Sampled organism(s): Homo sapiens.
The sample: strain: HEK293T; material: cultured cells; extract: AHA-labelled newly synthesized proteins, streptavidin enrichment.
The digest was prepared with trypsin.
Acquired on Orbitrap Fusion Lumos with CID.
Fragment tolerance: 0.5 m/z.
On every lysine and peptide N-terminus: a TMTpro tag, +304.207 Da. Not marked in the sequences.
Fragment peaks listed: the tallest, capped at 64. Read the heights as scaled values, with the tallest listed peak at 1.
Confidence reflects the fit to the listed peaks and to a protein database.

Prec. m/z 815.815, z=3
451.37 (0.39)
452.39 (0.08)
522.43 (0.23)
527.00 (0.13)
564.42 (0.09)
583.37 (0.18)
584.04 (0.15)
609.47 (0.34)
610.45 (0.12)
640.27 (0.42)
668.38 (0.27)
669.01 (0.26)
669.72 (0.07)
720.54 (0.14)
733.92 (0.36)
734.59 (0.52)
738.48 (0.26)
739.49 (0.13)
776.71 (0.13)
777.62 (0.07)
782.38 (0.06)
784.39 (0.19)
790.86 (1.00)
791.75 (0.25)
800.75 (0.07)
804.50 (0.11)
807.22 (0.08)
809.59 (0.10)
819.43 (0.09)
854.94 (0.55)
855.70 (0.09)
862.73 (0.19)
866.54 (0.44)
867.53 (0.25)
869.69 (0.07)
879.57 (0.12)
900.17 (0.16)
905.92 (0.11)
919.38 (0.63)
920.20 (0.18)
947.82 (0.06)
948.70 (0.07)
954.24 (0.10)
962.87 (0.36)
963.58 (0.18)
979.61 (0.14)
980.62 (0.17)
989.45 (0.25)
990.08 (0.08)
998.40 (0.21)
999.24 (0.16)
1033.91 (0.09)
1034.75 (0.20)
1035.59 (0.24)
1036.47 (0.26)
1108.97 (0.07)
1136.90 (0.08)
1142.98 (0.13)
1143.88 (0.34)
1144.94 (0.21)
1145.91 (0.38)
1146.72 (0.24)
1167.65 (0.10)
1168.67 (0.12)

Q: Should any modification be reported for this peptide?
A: No.

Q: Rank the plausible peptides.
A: KEWLLGMLGAESAK
Assignment confidence: 99%

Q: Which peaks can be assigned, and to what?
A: y1 451.37, y2 522.43, y3 609.47, y4 738.48, y5 809.59, y6 866.54, y7 979.61, y9 1167.65, b3(2+) 527.00, b4(2+) 583.37, b7(2+) 733.92, b11(2+) 919.38, b12(2+) 962.87, b13(2+) 998.40, b8(2+) or y12(2+) 790.86, y13(2+) or b10(2+) 854.94, y1 iso1 452.39, y3 iso1 610.45, y4 iso1 739.49, y6 iso1 867.53

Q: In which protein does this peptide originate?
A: DNA topoisomerase 2-alpha (TOP2A, P11388), residues 1034 to 1047.